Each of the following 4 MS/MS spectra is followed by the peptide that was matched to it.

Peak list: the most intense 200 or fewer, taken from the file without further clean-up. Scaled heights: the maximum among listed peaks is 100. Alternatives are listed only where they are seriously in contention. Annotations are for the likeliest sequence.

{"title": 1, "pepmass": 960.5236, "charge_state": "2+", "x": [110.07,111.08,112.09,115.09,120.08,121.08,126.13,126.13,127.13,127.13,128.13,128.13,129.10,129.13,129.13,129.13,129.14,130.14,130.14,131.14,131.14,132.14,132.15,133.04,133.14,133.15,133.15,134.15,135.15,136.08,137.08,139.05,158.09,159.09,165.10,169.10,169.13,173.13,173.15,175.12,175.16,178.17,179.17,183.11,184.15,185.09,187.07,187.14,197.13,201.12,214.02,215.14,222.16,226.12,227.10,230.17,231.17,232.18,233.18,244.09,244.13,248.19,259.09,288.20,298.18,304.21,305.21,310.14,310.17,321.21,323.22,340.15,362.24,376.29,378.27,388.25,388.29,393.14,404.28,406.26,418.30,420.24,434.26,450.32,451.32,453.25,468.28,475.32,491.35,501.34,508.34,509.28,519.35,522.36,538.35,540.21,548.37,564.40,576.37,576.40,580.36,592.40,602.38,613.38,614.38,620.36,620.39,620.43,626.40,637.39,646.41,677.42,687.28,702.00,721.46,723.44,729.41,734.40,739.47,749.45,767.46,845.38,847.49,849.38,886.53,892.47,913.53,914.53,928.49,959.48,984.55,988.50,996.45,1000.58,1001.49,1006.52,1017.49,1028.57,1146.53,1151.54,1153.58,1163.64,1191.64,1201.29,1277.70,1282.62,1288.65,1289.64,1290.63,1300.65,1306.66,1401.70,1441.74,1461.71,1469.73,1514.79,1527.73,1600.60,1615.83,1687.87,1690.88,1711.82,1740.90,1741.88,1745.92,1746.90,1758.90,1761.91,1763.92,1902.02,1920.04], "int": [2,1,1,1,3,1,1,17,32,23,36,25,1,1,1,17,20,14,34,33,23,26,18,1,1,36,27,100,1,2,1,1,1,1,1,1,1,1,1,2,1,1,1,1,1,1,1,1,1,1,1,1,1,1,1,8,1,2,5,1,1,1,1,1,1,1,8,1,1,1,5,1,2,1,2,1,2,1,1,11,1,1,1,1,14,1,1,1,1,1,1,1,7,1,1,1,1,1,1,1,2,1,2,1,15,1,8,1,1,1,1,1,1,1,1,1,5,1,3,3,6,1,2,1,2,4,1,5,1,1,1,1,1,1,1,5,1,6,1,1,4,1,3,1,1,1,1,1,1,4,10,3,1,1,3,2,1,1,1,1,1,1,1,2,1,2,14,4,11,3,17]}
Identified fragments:
451.32	y1+ +K[+304.2071]
614.38	y2+ +Y
729.41	y3+ +D
892.47	y4+ +Y
1006.52	y5+ +N
1153.58	y6+ +F
1300.65	y7+ +F
1401.70	y8+ +T
1514.79	y9+ +L
406.26	b1+ +[+304.2071]-T
519.35	b2+ +L
620.39	b3+ +T
767.46	b4+ +F
914.53	b5+ +F
1028.57	b6+ +N
1191.64	b7+ +Y
1306.66	b8+ +D
1469.73	b9+ +Y
988.50	y5-H2O+
501.34	b2-H2O+
602.38	b3-H2O+
749.45	b4-H2O+
1288.65	b8-H2O+
1289.64	b8-NH3+
378.27	a1+
491.35	a2+
592.40	a3+
739.47	a4+
886.53	a5+
1000.58	a6+
1163.64	a7+
1441.74	a9+
1920.04	precursor+
187.14	LT-CO internal
197.13	LT-H2O internal
215.14	LT internal
393.14	NYD internal
509.28	LTFF internal
540.21	FNYD internal
120.08	imm F
136.08	imm Y
305.21	tag ion
126.13	tag reporter
126.13	tag reporter
127.13	tag reporter
127.13	tag reporter
128.13	tag reporter
128.13	tag reporter
129.13	tag reporter
129.13	tag reporter
129.13	tag reporter
129.14	tag reporter
130.14	tag reporter
130.14	tag reporter
131.14	tag reporter
131.14	tag reporter
132.14	tag reporter
132.15	tag reporter
133.14	tag reporter
133.15	tag reporter
133.15	tag reporter
134.15	tag reporter
135.15	tag reporter
121.08	imm F iso1
137.08	imm Y iso1
Match: [+304.2071]-TLTFFNYDYK[+304.2071]
How sure: 99%
Precursor mass error: +0.0 ppm; Bond coverage: 9 of 9; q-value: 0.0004; Source protein: Collagen alpha-1(XIV) chain (COL14A1, A0A9F2R2P9); Organism: Python bivittatus; Observed mass: 1919.033 Da

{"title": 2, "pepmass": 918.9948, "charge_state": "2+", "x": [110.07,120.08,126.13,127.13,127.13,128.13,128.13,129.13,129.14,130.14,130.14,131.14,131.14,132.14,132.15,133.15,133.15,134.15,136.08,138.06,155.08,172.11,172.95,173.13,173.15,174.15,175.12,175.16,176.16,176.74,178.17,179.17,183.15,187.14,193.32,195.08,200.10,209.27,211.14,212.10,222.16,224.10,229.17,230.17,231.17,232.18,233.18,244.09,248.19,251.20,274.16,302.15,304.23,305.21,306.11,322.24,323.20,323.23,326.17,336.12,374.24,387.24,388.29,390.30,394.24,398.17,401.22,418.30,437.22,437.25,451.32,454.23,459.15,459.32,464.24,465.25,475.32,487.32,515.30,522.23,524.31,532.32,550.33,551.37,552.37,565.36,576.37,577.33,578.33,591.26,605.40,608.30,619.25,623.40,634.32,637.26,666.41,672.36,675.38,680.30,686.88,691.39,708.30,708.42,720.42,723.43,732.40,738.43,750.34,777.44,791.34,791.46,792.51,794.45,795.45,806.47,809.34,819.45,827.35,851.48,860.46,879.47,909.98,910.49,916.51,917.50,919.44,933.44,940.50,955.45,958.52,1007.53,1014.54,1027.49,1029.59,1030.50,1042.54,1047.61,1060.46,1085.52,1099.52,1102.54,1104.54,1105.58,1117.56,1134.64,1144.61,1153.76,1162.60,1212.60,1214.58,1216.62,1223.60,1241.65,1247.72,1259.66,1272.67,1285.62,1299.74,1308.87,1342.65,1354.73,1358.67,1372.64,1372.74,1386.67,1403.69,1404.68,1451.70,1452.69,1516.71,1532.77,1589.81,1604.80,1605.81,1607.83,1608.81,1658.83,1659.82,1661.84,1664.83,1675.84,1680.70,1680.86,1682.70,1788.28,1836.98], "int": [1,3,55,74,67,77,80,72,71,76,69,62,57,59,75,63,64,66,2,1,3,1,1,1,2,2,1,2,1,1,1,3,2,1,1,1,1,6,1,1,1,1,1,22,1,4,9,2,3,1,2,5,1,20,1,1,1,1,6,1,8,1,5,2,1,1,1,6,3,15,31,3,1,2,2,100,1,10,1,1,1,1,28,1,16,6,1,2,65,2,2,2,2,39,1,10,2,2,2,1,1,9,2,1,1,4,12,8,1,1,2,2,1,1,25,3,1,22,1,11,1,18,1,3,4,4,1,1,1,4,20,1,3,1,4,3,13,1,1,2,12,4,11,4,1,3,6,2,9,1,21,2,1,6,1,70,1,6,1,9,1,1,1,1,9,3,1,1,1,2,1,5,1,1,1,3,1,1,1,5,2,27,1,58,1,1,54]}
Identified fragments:
451.32	y1+ +K[+304.2071]
552.37	y2+ +T
623.40	y3+ +A
738.43	y4+ +D
795.45	y5+ +G
958.52	y6+ +Y
1105.58	y7+ +F
1162.60	y8+ +G
1259.66	y9+ +P
1372.74	y10+ +L
686.88	y10++
465.25	b1+ +[+304.2071]-C[+57.0215]
578.33	b2+ +L
675.38	b3+ +P
732.40	b4+ +G
879.47	b5+ +F
1042.54	b6+ +Y
1214.58	b8+ +GD
1285.62	b9+ +A
1386.67	b10+ +T
605.40	y3-H2O+
720.42	y4-H2O+
777.44	y5-H2O+
940.50	y6-H2O+
1241.65	y9-H2O+
1354.73	y10-H2O+
437.25	a1+
550.33	a2+
851.48	a5+
1014.54	a6+
1358.67	a10+
909.98	precursor-H2O++
1836.98	precursor+
155.08	PG internal
183.15	LP-CO internal
211.14	LP internal
244.09	GDA internal
302.15	PGF internal
336.12	YGD internal
522.23	PGFYG internal
637.26	PGFYGD internal
120.08	imm F
136.08	imm Y
305.21	tag ion
126.13	tag reporter
127.13	tag reporter
127.13	tag reporter
128.13	tag reporter
128.13	tag reporter
129.13	tag reporter
129.14	tag reporter
130.14	tag reporter
130.14	tag reporter
131.14	tag reporter
131.14	tag reporter
132.14	tag reporter
132.15	tag reporter
133.15	tag reporter
133.15	tag reporter
134.15	tag reporter
910.49	precursor-H2O++ iso1
Match: [+304.2071]-C[+57.0215]LPGFYGDATK[+304.2071]
How sure: 99%
Precursor mass error: +0.7 ppm; Bond coverage: 10 of 10; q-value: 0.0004; Source protein: Laminin subunit alpha-2 (LAMA2, A0A9F5ICV6); Organism: Python bivittatus; Observed mass: 1835.975 Da

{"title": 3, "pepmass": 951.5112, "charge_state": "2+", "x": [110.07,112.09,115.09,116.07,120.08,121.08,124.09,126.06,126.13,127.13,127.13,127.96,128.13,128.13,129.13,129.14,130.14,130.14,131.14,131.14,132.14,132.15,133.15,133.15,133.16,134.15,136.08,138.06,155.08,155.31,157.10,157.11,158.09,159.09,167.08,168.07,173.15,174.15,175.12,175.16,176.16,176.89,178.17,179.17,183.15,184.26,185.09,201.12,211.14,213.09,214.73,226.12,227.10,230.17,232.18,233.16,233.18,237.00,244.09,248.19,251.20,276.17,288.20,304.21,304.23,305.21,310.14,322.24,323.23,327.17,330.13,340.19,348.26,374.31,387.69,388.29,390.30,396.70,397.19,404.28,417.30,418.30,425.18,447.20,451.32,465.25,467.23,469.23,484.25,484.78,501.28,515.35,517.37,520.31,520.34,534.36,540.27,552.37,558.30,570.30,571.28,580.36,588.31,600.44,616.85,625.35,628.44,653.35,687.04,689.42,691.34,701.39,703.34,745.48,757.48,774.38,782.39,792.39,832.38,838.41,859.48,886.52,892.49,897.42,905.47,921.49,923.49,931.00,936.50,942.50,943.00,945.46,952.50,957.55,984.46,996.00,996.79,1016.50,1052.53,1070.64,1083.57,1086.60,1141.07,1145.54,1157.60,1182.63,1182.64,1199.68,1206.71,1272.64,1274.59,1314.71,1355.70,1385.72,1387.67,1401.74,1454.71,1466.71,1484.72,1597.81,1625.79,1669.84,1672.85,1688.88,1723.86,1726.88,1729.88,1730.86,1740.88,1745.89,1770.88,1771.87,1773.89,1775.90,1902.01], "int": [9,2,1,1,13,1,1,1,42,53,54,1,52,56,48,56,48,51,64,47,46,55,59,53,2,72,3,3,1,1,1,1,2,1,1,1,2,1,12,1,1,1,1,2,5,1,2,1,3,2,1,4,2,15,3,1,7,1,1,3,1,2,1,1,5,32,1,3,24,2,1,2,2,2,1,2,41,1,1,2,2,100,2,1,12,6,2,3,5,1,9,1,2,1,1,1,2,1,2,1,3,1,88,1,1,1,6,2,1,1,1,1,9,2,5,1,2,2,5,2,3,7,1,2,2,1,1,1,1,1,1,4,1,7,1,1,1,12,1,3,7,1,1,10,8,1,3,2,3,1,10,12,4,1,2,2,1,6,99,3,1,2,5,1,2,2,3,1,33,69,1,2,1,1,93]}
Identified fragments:
175.12	y1+ +R
276.17	y2+ +T
501.28	y4+ +PQ
588.31	y5+ +S
703.34	y6+ +D
832.38	y7+ +E
945.46	y8+ +L
1016.50	y9+ +A
1145.54	y10+ +E
1274.59	y11+ +E
1387.67	y12+ +I
1484.72	y13+ +P
418.30	b1+ +[+304.2071]-L
515.35	b2+ +P
628.44	b3+ +I
757.48	b4+ +E
886.52	b5+ +E
957.55	b6+ +A
1070.64	b7+ +L
1199.68	b8+ +E
1314.71	b9+ +D
1401.74	b10+ +S
157.11	y1-H2O+
158.09	y1-NH3+
484.25	y4-NH3+
570.30	y5-H2O+
571.28	y5-NH3+
1466.71	y13-H2O+
390.30	a1+
600.44	a3+
942.50	precursor-H2O++
1902.01	precursor+
157.10	SP-CO internal
167.08	SP-H2O internal
183.15	PI-CO internal
185.09	SP internal
211.14	PI internal
226.12	PQ internal
327.17	PQT internal
330.13	EEA internal
340.19	PIE internal
469.23	PIEE internal
540.27	PIEEA internal
653.35	PIEEAL internal
112.09	imm R-NH3
305.21	tag ion
126.13	tag reporter
127.13	tag reporter
127.13	tag reporter
128.13	tag reporter
128.13	tag reporter
129.13	tag reporter
129.14	tag reporter
130.14	tag reporter
130.14	tag reporter
131.14	tag reporter
131.14	tag reporter
132.14	tag reporter
132.15	tag reporter
133.15	tag reporter
133.15	tag reporter
133.16	tag reporter
134.15	tag reporter
Match: [+304.2071]-LPIEEALEDSPQTR
How sure: 99%
Precursor mass error: +0.6 ppm; Bond coverage: 12 of 13; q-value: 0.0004; Source protein: DCC-interacting protein 13-alpha (APPL1, A0A9F2WJC9); Organism: Python bivittatus; Observed mass: 1901.008 Da

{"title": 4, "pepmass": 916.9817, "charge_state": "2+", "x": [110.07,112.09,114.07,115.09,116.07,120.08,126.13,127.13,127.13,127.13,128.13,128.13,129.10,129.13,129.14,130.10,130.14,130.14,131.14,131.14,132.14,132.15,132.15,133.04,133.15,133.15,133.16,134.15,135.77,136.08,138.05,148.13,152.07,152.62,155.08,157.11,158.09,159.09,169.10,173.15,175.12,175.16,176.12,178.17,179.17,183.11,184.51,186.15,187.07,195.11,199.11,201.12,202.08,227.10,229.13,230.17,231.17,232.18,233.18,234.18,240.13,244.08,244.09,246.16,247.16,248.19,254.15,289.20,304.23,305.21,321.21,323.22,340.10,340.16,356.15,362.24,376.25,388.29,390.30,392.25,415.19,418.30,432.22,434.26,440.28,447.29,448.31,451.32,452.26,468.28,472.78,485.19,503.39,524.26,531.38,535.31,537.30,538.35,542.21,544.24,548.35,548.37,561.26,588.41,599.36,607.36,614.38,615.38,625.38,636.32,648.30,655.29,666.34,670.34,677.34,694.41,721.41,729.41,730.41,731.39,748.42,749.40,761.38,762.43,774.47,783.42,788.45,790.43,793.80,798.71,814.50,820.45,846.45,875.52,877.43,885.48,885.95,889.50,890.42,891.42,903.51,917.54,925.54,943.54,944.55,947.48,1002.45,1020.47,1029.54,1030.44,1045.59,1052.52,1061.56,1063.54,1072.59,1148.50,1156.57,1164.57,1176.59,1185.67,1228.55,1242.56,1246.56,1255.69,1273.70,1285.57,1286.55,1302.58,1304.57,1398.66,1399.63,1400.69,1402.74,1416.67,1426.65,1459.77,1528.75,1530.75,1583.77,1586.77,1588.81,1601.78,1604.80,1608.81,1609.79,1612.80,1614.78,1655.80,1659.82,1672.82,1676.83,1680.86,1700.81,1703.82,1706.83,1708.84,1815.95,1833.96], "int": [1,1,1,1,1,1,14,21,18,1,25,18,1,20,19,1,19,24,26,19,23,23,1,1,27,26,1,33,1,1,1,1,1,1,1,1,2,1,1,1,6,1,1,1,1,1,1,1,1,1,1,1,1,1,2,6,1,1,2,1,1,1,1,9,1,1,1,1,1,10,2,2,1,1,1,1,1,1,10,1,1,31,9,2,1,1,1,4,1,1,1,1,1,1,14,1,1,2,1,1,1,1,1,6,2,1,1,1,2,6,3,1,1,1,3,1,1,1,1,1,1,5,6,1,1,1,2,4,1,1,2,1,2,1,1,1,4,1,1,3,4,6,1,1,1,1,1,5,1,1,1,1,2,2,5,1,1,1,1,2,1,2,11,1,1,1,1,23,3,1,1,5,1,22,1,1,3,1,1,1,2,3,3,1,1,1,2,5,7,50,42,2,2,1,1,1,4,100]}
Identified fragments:
175.12	y1+ +R
246.16	y2+ +A
432.22	y4+ +GE
561.26	y5+ +E
648.30	y6+ +S
761.38	y7+ +L
890.42	y8+ +E
1148.50	y10+ +EE
1302.58	y12+ +GP
418.30	b1+ +[+304.2071]-L
531.38	b2+ +I
588.41	b3+ +G
814.50	b5+ +PE
943.54	b6+ +E
1072.59	b7+ +E
1185.67	b8+ +L
157.11	y1-H2O+
158.09	y1-NH3+
229.13	y2-NH3+
415.19	y4-NH3+
544.24	y5-NH3+
390.30	a1+
503.39	a2+
356.15	PEE internal
485.19	PEEE internal
112.09	imm R-NH3
305.21	tag ion
126.13	tag reporter
127.13	tag reporter
127.13	tag reporter
127.13	tag reporter
128.13	tag reporter
128.13	tag reporter
129.13	tag reporter
129.14	tag reporter
130.14	tag reporter
130.14	tag reporter
131.14	tag reporter
131.14	tag reporter
132.14	tag reporter
132.15	tag reporter
132.15	tag reporter
133.15	tag reporter
133.15	tag reporter
133.16	tag reporter
134.15	tag reporter
176.12	y1+ iso1
247.16	y2+ iso1
Match: [+304.2071]-LIGPEEELSEGEAR
How sure: 99%
Precursor mass error: +0.0 ppm; Bond coverage: 12 of 13; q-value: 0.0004; Source protein: Procollagen-lysine,2-oxoglutarate 5-dioxygenase 3 (PLOD3, A0A9F2R4R6); Organism: Python bivittatus; Observed mass: 1831.949 Da

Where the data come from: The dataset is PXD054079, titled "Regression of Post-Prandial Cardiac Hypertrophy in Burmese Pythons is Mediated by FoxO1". The sample comes from Python bivittatus. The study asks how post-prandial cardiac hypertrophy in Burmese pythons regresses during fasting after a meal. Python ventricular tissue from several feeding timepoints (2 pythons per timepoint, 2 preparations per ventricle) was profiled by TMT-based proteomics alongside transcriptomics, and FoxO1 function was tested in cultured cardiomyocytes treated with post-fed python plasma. The protease used was trypsin. What were the spectra measured on? Q Exactive HF-X. Note that fragments of known charge are reported as if singly charged.